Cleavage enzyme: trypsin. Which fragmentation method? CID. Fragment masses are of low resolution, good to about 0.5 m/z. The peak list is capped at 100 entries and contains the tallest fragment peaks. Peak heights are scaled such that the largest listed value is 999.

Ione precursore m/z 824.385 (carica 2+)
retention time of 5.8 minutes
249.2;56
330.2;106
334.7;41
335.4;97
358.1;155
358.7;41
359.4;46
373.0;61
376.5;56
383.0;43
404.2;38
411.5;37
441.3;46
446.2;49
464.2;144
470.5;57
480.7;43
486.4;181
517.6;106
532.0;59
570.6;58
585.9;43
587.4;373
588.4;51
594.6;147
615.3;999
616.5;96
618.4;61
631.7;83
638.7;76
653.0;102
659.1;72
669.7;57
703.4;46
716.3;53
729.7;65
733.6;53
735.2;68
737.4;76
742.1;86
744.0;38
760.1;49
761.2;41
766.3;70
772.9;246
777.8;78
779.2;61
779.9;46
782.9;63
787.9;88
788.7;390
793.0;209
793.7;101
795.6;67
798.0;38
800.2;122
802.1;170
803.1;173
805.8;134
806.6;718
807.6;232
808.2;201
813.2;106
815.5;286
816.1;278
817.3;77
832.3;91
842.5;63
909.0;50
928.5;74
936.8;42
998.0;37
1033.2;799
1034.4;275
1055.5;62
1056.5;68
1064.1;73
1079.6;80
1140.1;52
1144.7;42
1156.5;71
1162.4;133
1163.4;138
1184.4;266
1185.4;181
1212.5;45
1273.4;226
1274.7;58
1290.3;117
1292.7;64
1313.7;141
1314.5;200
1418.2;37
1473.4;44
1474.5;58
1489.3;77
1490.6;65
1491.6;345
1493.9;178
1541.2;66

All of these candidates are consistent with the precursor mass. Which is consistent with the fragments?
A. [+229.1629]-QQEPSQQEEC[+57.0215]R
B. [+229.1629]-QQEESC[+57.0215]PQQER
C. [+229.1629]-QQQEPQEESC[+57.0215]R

Candidate A.

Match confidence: confident, 99%
Peak labels: [(330.2, "a(1)"), (358.1, "b(1)"), (446.2, "y(3)-H2O"), (464.2, "y(3)"), (486.4, "b(2)"), (587.4, "a(3)"), (615.3, "b(3)"), (616.5, "b(3) M+1"), (815.5, "prec-H2O 2+"), (832.3, "y(6)-NH3"), (1033.2, "y(8)"), (1034.4, "y(8) M+1"), (1055.5, "b(7)"), (1156.5, "a(8)"), (1162.4, "y(9)"), (1184.4, "b(8)"), (1185.4, "b(8) M+1"), (1273.4, "y(10)-NH3"), (1290.3, "y(10)"), (1313.7, "b(9)")]